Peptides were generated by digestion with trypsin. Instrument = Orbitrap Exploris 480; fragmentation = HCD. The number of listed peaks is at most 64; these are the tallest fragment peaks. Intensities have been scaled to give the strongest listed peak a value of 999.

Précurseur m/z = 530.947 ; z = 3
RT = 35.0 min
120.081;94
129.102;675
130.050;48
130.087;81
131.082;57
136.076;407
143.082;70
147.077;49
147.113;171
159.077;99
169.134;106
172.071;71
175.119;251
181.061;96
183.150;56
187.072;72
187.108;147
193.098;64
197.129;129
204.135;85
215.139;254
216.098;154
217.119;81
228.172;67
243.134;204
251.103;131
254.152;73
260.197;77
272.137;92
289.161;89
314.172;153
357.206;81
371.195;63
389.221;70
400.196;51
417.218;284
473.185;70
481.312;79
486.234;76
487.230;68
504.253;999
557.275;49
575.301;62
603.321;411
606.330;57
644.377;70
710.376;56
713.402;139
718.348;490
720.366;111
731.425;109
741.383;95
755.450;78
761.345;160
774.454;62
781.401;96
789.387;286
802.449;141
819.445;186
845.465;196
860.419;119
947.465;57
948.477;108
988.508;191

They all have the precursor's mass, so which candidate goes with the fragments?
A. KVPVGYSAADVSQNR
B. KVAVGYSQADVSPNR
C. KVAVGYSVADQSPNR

A, peptide KVPVGYSAADVSQNR.

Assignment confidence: 99%
Peaks accounted for: 131.08 int(SA-CO) | 136.08 imm. Y | 143.08 int(AA) | 159.08 int(SA) | 169.13 int(VP-CO) | 175.12 y1 | 187.07 int(AD) | 187.11 int(VS) | 197.13 int(VP) | 204.14 b4-NH3^2 | 216.10 int(SQ) | 228.17 b2 | 251.10 int(YS) | 254.15 int(PVG) | 272.14 y2-NH3 | 289.16 y2 | 357.21 b7-H2O^2 | 400.20 y3-NH3 | 417.22 y3 | 481.31 b5 | 486.23 y4-H2O | 487.23 y4-NH3 | 504.25 y4 | 603.32 y5 | 644.38 b6 | 713.40 b7-H2O | 718.35 y6 | 774.45 a8 | 789.39 y7 | 802.45 b8 | 860.42 y8 | 947.47 y9 | 988.51 b10